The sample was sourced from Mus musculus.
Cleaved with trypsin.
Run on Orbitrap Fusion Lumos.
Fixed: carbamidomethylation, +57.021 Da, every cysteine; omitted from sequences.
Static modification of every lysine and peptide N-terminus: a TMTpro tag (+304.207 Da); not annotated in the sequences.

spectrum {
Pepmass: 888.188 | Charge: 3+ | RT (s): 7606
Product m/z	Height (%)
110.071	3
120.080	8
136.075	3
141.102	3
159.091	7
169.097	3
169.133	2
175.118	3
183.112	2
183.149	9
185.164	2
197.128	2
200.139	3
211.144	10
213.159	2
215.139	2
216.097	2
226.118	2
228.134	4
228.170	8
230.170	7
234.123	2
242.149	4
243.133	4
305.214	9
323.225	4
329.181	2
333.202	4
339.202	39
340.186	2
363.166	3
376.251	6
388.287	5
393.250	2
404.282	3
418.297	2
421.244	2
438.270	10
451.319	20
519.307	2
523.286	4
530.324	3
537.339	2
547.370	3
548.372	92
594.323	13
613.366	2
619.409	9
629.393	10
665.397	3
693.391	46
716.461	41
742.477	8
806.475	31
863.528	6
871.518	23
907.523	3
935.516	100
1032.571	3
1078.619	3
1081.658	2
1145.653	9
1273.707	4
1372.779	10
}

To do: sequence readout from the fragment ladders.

A neutral mass of 2661.542 Da follows from the precursor at m/z 888.188 with charge 3+.

y ions: C-terminus first, starting mass water plus a proton (19.018):
y1 451.319: +432.301 = K(+304.21)
y2 548.372: +97.053 = P
y3 619.409: +71.037 = A
y4 716.461: +97.052 = P
y5 863.528: +147.067 = F
y7 1078.619: +215.091 = a gap consistent with N + T, or Q + S
Subtracting the last y ion from MH+: 1583.93 = residues not identified by this step

b series, N-terminal residue first, counted from a proton (1.007):
b1 376.251: +375.244 = A with the terminal +304.21
b2 523.286: +147.035 = M(+15.99)
b3 594.323: +71.037 = A
b4 693.391: +99.068 = V
b5 806.475: +113.084 = L/I
b6 935.516: +129.041 = E
b7 1032.571: +97.055 = P
b8 1145.653: +113.082 = L/I
b9 1273.707: +128.054 = Q
b10 1372.779: +99.072 = V

The complement of y 1078.619 lies 212.16 from b 1372.779: a gap consistent with L/I + V

Sequence with mass gaps: AM[Oxidation]AVLEPLQV(212.16 Da)(215.091 Da)FPAPK. Leu and Ile weigh the same, so both are written L.

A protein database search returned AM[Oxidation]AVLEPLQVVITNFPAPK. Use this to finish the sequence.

212.16 = VI (calculated 212.152)
215.091 = TN (calculated 215.091)
The peptide's calculated mass is 2661.542 Da.

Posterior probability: 0.99
Fragment assignments: 120.08 = F immonium | 141.10 = int PA-28 | 169.10 = int PA | 183.15 = int PL-28 | 185.16 = int VL-28 | 197.13 = int IT-18 | 200.14 = int QV-28 | 211.14 = int PL | 213.16 = int VL | 215.14 = int IT | 216.10 = int TN | 228.13 = int QV | 242.15 = int LQ | 243.13 = int LE | 305.21 = whole tag | 329.18 = int ITN | 339.20 = int PLQ | 340.19 = int LEP | 363.17 = int TNF | 376.25 = b1 | 438.27 = int PLQV | 451.32 = y1 | 523.29 = b2 | 530.32 = b3-64 | 537.34 = int PLQVV | 548.37 = y2 | 594.32 = b3 | 619.41 = y3 | 629.39 = b4-64 | 665.40 = a4 | 693.39 = b4 | 716.46 = y4 | 742.48 = b5-64 | 806.48 = b5 | 863.53 = y5 | 871.52 = b6-64 | 907.52 = a6 | 935.52 = b6 | 1032.57 = b7 | 1078.62 = y7 | 1081.66 = b8-64 | 1145.65 = b8 | 1273.71 = b9 | 1372.78 = b10